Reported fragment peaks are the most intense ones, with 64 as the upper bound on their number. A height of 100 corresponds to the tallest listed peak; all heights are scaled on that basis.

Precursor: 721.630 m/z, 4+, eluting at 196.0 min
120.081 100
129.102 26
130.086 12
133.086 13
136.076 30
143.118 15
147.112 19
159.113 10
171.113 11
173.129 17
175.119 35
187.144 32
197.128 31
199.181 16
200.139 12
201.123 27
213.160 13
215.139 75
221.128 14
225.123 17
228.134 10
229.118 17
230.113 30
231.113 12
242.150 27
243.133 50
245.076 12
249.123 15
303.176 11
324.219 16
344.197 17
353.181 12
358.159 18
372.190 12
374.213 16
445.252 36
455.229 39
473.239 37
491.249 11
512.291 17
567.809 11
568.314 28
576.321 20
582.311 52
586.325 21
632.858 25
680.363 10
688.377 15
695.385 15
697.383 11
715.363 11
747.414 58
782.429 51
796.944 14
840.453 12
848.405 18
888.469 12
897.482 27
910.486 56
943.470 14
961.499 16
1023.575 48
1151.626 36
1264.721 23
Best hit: ELFTIEDLQNSVTQLQLQSLHAAQR with an M+1 precursor
Estimated confidence: 0.90
Also possible: none close
Chemical formula: C125H204N36O42; Calculated mass: 2881.4934 Da; Share of listed intensity explained: 77%; Bonds covered: 19 of 24; Protein: DNA excision repair protein ERCC-6-like (ERCC6L, Q2NKX8); Location: 626-650; Observed mass: 2882.491 Da (M+1 peak); Residues whose order the peaks leave open: E1-L2, F3-T4, I5-D7, T13-Q14
Assignments: Imm-F = 120.081, internal-VT-CO = 173.129, y(1) = 175.119, internal-VT = 201.123, a(2) = 215.139, internal-FT-CO = 221.128, b(2)-H2O = 225.123, internal-DL = 229.118, internal-TQ = 230.113, internal-FT-H2O = 231.113, internal-LQ = 242.150, b(2) = 243.133, internal-ED = 245.076, internal-FT = 249.123, y(2) = 303.176, internal-IED = 358.159, b(3)-H2O = 372.190, y(3) = 374.213, y(4) = 445.252, b(4)-H2O = 473.239, b(4) = 491.249, y(9)^2 = 512.291, y(10)-NH3^2 = 567.809, y(10)-NH3^2 M+1 = 568.314, y(10)^2 = 576.321, y(5) = 582.311, b(5)-H2O = 586.325, y(11)^2 = 632.858, y(12)-NH3^2 = 688.377, y(6) = 695.385, b(6)-H2O = 715.363, y(13)^2 = 747.414, y(7) = 782.429, y(14)^2 = 796.944, y(15)^2 = 840.453, b(7) = 848.405, y(16)-H2O^2 = 888.469, y(16)^2 = 897.482, y(8) = 910.486, b(8)-H2O = 943.470, b(8) = 961.499, y(9) = 1023.575, y(10) = 1151.626, y(11) = 1264.721

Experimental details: Sample organism: Homo sapiens. Experimental condition: run type: fraction series; strain: HEK293; material: cells; dose: 250 µg peptide; fraction: 03. Digestion protease: trypsin. For these spectra the fragmentation method was HCD.